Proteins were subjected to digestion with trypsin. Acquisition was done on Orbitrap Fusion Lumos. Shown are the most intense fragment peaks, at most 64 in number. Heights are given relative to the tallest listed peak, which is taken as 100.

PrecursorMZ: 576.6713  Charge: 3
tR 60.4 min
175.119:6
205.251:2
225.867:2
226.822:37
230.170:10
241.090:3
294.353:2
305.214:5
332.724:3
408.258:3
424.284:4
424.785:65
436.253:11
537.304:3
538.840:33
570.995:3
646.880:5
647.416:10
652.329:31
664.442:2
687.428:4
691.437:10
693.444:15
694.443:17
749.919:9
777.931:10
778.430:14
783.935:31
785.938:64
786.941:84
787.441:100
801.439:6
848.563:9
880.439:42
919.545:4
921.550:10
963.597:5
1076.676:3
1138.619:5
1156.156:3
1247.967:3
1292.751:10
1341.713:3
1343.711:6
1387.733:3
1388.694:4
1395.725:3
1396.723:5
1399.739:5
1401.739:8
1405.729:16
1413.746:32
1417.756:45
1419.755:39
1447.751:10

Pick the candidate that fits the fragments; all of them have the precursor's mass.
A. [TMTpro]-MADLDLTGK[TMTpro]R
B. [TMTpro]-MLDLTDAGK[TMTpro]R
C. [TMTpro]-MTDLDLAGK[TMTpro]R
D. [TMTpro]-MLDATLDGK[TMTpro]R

Choice C, [TMTpro]-MTDLDLAGK[TMTpro]R. Matches among the b and y ions: 6 for A, 6 for B, 14 for C and 6 for D.

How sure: confident
Explained peaks:
424.79 y5 2+
880.44 b5
538.84 y7 2+
652.33 b3
436.25 b1
647.42 y3-NH3
1292.75 y9
848.56 y5
175.12 y1
305.21 whole tag
963.60 y6
646.88 y9 2+
1076.68 y7
408.26 a1
332.72 y3 2+
571.00 precursor-NH3 3+
537.30 b2
664.44 y3